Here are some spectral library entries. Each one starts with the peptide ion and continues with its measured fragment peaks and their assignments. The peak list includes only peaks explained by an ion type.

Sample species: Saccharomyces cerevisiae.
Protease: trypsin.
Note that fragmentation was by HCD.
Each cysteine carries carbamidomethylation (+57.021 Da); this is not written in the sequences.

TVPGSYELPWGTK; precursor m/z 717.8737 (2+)
127.09/4 "internal PG-CO"|129.10/7 "y1-H2O"
130.09/4 "y1-NH3"|136.08/8 "Y immonium"
147.11/10 "y1"|155.08/14 "internal PG"
173.13/37 "a2"|201.13/12 "b2"
242.12/17 "internal PGS"|305.19/8 "y3"
405.18/4 "internal PGSY"|534.23/8 "internal PGSYE"
570.31/3 "y5-H2O"|588.32/43 "y5"
608.81/16 "y11-H2O(2+)"|617.82/100 "y11(2+)"
647.31/8 "internal PGSYEL"|701.41/16 "y6"
830.45/12 "y7"|993.51/9 "y8"
1080.55/14 "y9"|1137.57/23 "y10"
1234.62/20 "y11"
Conf.: near certain

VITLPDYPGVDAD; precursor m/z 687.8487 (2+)
134.05/22 "y1"|136.08/36 "Y immonium"
185.17/61 "a2"|187.07/49 "y2-H2O"
205.08/49 "y2"|213.16/54 "b2"
254.15/20 "internal PGV"|272.13/16 "internal GVD"
296.20/68 "b3-H2O"|314.21/57 "b3"
369.18/100 "internal PGVD"|376.15/29 "internal PDY"
409.29/29 "b4-H2O"|427.30/15 "b4"
440.22/24 "internal PGVDA"|530.23/18 "internal PDYPG"
555.25/19 "y6-H2O"|573.26/99 "y6"
629.30/18 "internal PDYPGV"|784.43/19 "b7-H2O"
Conf.: near certain

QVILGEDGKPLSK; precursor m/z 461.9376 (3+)
102.06/19 "E immonium"|129.10/100 "y1-H2O"
130.09/36 "y1-NH3"|147.11/60 "y1"
200.14/35 "a2"|210.13/25 "b2-H2O"
228.14/14 "b2"|234.15/35 "y2"
323.21/22 "b3-H2O"|347.23/11 "y3"
415.19/13 "internal LGED"|444.29/77 "y4"
455.93/15 "parent-H2O(3+)"|456.27/16 "parent-H2O(3+) isotope"
465.75/55 "y9(2+)"|522.30/36 "y10(2+)"
629.40/18 "y6"|744.43/29 "y7"
930.50/30 "y9"
Conf.: near certain

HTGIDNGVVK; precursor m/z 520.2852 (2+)
84.08/24 "K-NH3 immonium"|86.10/65 "L/I immonium"
110.07/100 "H immonium"|129.10/39 "y1-H2O"
130.09/16 "y1-NH3"|147.11/44 "y1"
211.12/9 "a2"|239.12/32 "b2"
246.18/27 "y2"|392.22/8 "y8-H2O(2+)"
506.24/5 "b5-H2O"|511.28/64 "parent-H2O(2+)"
516.32/11 "y5"|524.25/6 "b5"
631.35/6 "y6"|677.31/10 "b7-H2O"
695.32/18 "b7"|766.39/6 "a8"
776.38/14 "b8-H2O"|794.39/19 "b8"
801.45/24 "y8"|902.50/23 "y9"
Conf.: near certain